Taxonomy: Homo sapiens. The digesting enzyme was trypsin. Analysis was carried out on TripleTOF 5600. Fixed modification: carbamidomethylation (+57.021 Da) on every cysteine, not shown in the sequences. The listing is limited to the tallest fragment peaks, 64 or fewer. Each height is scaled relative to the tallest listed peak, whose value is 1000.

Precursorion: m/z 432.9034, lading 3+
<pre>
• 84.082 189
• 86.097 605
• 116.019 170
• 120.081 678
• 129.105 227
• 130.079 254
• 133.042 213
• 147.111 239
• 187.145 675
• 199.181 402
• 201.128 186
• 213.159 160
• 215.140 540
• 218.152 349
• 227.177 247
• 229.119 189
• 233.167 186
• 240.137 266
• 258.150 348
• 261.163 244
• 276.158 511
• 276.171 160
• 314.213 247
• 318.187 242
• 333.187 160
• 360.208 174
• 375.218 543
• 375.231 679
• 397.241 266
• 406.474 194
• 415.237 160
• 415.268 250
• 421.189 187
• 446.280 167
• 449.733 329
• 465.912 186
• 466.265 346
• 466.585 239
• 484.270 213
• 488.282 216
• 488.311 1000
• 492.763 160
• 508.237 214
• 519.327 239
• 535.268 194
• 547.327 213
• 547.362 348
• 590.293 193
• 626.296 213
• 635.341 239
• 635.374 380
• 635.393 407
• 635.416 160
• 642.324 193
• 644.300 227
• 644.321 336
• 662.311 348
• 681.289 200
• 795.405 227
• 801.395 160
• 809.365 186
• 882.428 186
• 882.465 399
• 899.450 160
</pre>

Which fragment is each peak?
147.111 → y1 +K
276.158 → y2 +E
375.218 → y3 +V
488.311 → y4 +L
635.374 → y5 +F
318.187 → y5^2
795.405 → y6 +C
882.428 → y7 +S
215.140 → b2 +TL
314.213 → b3 +V
662.311 → b6 +TSC
397.241 → b4-H2O
484.270 → b5-H2O
644.300 → b6-H2O
187.145 → a2
421.189 → int. CFL
86.097 → immonium L/I
120.081 → immonium F
133.042 → immonium C(cam)

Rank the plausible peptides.
TLVTSCFLVEK - 99%

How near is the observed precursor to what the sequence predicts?
Calc. m/z 432.9005, error +6.8 ppm.

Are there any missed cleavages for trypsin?
There are none.

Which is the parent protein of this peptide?
Signal transducer and activator of transcription 6 (STAT6, P42226), residues 267 to 277.